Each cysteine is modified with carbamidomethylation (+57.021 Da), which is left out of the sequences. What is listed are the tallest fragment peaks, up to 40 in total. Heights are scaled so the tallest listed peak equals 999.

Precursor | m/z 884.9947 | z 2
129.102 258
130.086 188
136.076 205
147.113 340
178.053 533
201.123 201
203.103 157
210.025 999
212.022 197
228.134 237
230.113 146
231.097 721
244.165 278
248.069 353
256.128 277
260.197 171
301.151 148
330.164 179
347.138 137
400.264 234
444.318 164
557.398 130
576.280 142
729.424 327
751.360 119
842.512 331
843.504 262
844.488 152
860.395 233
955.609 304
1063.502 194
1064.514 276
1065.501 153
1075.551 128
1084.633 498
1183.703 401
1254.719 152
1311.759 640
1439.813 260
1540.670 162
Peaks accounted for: y1-H2O+ = 129.10; y1-NH3+ = 130.09; y1+ = 147.11; a2+ = 203.10; internal-VQ = 228.13; b2+ = 231.10; y2+ = 244.17; b3+ = 330.16; y3+ = 400.26; y6+ = 729.42; y7+ = 842.51; y9+ = 1084.63; y10+ = 1183.70; y12+ = 1311.76; y13+ = 1439.81
Candidate sequences:
- TEVQGAVEIITIDRPK | 0.99
Calculated monoisotopic mass: 1767.9731 Da
Precursor error: +1.0 ppm
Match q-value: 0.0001
Measured neutral mass: 1767.975 Da

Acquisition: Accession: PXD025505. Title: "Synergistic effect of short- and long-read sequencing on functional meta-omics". Recorded for this sample: organism: human gut metagenome; material: feces; clinical group: healthy; extract: protein fraction from sequential DNA/RNA/protein extraction, in-gel tryptic digest. Proteolysis: trypsin. Spectra from Q Exactive HF.